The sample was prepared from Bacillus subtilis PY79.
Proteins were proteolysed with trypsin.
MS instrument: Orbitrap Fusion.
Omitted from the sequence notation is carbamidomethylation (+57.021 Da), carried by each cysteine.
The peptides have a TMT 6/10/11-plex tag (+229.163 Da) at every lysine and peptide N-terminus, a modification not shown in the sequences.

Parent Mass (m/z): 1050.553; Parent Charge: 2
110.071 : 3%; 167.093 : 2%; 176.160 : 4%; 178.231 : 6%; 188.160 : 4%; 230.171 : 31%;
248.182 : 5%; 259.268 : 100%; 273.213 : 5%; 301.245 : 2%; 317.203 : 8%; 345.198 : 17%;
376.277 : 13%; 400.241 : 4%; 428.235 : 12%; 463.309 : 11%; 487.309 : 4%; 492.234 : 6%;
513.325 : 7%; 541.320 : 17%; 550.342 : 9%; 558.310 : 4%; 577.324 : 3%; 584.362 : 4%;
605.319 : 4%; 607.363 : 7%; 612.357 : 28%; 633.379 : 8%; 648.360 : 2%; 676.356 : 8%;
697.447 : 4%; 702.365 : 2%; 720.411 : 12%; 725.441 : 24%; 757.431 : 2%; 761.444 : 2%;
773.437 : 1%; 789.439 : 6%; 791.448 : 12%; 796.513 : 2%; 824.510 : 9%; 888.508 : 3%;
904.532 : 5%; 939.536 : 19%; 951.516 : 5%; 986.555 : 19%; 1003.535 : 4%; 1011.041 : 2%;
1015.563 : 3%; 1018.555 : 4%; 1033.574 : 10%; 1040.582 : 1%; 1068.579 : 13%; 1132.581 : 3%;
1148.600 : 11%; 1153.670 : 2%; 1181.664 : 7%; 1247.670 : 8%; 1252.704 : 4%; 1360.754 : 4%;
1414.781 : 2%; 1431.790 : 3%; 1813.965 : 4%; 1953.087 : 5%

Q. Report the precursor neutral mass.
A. 2099.091 Da; that is (m/z − 1.00728) times 2.

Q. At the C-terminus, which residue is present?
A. K, lysine.

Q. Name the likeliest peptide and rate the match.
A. DM[+15.9949]LALVDELASM[+15.9949]SSK
Posterior probability: 0.99
Alternatives: none in contention

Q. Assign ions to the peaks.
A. 230.171 -> cleaved tag, 317.203 -> a(1), 345.198 -> b(1), 376.277 -> y(1), 428.235 -> b(2)-CH4SO, 463.309 -> y(2), 492.234 -> b(2), 541.320 -> b(3)-CH4SO, 550.342 -> y(3), 577.324 -> a(3), 605.319 -> b(3), 612.357 -> b(4)-CH4SO, 633.379 -> y(4)-CH4SO, 648.360 -> a(4), 676.356 -> b(4), 720.411 -> y(5)-CH4SO, 725.441 -> b(5)-CH4SO, 761.444 -> a(5), 789.439 -> b(5), 791.448 -> y(6)-CH4SO, 824.510 -> b(6)-CH4SO, 888.508 -> b(6), 904.532 -> y(7)-CH4SO, 939.536 -> b(7)-CH4SO, 1003.535 -> b(7), 1018.555 -> parent-CH4SO++, 1033.574 -> y(8)-CH4SO, 1068.579 -> b(8)-CH4SO, 1132.581 -> b(8), 1148.600 -> y(9)-CH4SO, 1181.664 -> b(9)-CH4SO, 1247.670 -> y(10)-CH4SO, 1252.704 -> b(10)-CH4SO, 1360.754 -> y(11)-CH4SO, 1431.790 -> y(12)-CH4SO

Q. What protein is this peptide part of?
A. NADH dehydrogenase (ahpF, P42974), residues 36 to 50.

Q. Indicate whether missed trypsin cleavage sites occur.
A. No, none.